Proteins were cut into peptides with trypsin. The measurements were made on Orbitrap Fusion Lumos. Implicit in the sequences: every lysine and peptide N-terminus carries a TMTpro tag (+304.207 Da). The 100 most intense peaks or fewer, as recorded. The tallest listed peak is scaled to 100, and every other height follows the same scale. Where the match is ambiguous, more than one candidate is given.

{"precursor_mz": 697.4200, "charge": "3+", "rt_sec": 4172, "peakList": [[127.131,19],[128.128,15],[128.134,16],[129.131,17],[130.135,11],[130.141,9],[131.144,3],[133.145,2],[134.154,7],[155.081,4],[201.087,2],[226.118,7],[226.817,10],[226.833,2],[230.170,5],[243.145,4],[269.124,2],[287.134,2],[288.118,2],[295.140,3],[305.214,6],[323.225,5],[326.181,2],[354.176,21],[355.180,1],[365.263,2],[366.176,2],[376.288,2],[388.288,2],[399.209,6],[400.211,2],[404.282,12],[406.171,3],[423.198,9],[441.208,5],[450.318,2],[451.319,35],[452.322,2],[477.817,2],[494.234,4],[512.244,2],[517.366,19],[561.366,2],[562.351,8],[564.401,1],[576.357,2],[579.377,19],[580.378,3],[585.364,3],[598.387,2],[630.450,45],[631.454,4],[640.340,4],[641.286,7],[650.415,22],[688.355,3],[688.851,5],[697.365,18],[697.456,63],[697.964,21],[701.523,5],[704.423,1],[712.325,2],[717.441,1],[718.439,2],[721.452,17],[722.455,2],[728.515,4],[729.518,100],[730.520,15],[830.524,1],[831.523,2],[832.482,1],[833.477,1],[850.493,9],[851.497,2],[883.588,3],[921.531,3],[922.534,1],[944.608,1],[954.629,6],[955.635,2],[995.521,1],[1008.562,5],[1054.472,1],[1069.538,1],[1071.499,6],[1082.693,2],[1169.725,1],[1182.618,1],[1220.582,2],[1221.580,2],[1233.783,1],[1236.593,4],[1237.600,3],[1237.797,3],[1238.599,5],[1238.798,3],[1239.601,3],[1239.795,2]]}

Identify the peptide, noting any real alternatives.
VILVPGAQSAEAAQK [99%]

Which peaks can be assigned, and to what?
127.131 (tag reporter), 128.128 (tag reporter), 128.134 (tag reporter), 129.131 (tag reporter), 130.135 (tag reporter), 130.141 (tag reporter), 131.144 (tag reporter), 133.145 (tag reporter), 134.154 (tag reporter), 155.081 (int(PG)), 201.087 (int(AE)), 226.118 (int(PGA)), 269.124 (int(AQS-H2O)), 287.134 (int(AQS)), 288.118 (int(SAE)), 305.214 (tag ion), 354.176 (int(PGAQ)), 355.180 (int(PGAQ) M+1), 376.288 (a1+), 404.282 (b1+), 441.208 (int(PGAQS)), 451.319 (y1+), 452.322 (y1+ M+1), 512.244 (int(PGAQSA)), 517.366 (b2+), 561.366 (y2-H2O+), 562.351 (y2-NH3+), 579.377 (y2+), 580.378 (y2+ M+1), 630.450 (b3+), 631.454 (b3+ M+1), 650.415 (y3+), 701.523 (a4+), 704.423 (y4-NH3+), 721.452 (y4+), 722.455 (y4+ M+1), 729.518 (b4+), 730.520 (b4+ M+1), 832.482 (y5-H2O+), 850.493 (y5+), 851.497 (y5+ M+1), 883.588 (b6+), 921.531 (y6+), 922.534 (y6+ M+1), 954.629 (b7+), 955.635 (b7+ M+1), 1008.562 (y7+), 1082.693 (b8+), 1169.725 (b9+)

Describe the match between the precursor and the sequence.
The calculated m/z comes out at 697.4204, for an error of -0.5 ppm.

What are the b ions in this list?
b1, b2, b3, b4, b6, b7, b8 and b9.

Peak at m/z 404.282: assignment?
m/z 404.282 is labelled b1+, which refers to the first residue (V), charge 1+.